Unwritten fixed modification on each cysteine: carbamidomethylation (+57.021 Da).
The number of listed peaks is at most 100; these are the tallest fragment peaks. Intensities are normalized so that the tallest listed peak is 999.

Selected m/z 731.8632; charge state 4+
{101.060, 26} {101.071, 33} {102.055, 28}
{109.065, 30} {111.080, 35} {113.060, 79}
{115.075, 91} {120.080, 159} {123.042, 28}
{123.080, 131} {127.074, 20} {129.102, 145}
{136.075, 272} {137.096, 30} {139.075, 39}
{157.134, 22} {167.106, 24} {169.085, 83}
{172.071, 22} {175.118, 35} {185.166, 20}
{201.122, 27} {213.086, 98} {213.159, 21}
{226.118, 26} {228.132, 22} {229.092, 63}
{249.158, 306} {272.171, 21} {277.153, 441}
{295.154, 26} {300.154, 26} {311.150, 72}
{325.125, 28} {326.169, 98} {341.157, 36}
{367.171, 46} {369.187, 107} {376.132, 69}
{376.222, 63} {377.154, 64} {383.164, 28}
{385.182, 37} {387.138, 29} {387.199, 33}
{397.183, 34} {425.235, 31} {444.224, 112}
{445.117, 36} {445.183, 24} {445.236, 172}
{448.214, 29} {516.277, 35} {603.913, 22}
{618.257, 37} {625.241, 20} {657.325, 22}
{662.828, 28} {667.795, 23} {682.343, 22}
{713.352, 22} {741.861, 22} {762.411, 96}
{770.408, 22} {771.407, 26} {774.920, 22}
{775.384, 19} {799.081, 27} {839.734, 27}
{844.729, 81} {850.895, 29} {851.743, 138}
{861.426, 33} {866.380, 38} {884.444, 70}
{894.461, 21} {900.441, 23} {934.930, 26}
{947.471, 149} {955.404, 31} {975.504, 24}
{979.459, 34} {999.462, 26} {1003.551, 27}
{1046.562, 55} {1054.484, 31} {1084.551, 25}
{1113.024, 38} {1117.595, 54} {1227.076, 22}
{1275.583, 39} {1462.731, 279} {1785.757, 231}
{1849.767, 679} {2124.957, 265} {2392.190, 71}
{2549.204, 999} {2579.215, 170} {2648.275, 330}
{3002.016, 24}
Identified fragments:
101.071	imm(Q)
102.055	imm(E)
136.075	imm(Y)
175.118	y1+
249.158	a2+
277.153	b2+
326.169	int(PDL)
376.222	b3+
425.235	int(LVPD)
448.214	y4+
662.828	y22++++
667.795	y11++
955.404	y8+
1054.484	y17-NH3++
1462.731	b12+
2124.957	y17+
2549.204	y21+
2648.275	y22+
Proposed peptide: YLVPDLVQEYIEKHELYNTESEGR, probability 0.90
PTMs: none | Molecular formula: C131H198N32O44 | Mass error: -0.1 ppm | Explained intensity: 41% | Bonds covered: 8 of 23 | Precursor neutral mass: 2923.424 Da

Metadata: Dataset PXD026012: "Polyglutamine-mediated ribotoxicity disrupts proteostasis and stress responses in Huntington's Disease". The study's record names Homo sapiens and Mus musculus. Recorded for this sample: method: HCD, Orbitrap MS/MS peak list (MaxQuant). Digested with trypsin. Charge deconvolution was applied to those fragments whose charge was readable.